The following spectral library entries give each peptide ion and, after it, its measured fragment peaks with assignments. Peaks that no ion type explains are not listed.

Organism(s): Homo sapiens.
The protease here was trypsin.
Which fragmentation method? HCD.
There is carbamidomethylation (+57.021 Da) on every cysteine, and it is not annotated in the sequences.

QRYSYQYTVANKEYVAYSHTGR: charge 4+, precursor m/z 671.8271
110.072; 5 = imm(H)
136.076; 100 = imm(Y)
175.120; 9 = y1
225.099; 7 = internal SH
235.627; 11 = y4 2+
243.144; 8 = internal NK
247.106; 8 = internal YT-H2O
265.118; 11 = internal YT
279.143; 15 = y5 2+
333.188; 15 = y3
470.246; 33 = y4
535.261; 10 = b4
557.277; 77 = y5
698.317; 14 = b5
720.338; 69 = y6
791.379; 59 = y7
826.386; 59 = b6
890.443; 17 = y8
989.457; 13 = b7
1053.511; 19 = y9
1182.543; 15 = y10
ID confidence: confident

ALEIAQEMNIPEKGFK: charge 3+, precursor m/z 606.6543
101.072; 21 = imm(Q)
102.056; 19 = imm(E)
120.081; 91 = imm(F)
129.102; 93 = y1-H2O
130.086; 30 = y1-NH3
147.112; 43 = y1
157.134; 100 = a2
185.128; 56 = b2
294.181; 13 = y2
314.170; 15 = b3
329.145; 5 = internal AQE
351.203; 8 = y3
355.198; 7 = internal PEK
479.298; 13 = y4
696.351; 14 = y12 2+
705.396; 58 = y6
818.472; 7 = y7
932.524; 6 = y8
1063.549; 8 = y9
1192.608; 6 = y10
ID confidence: confident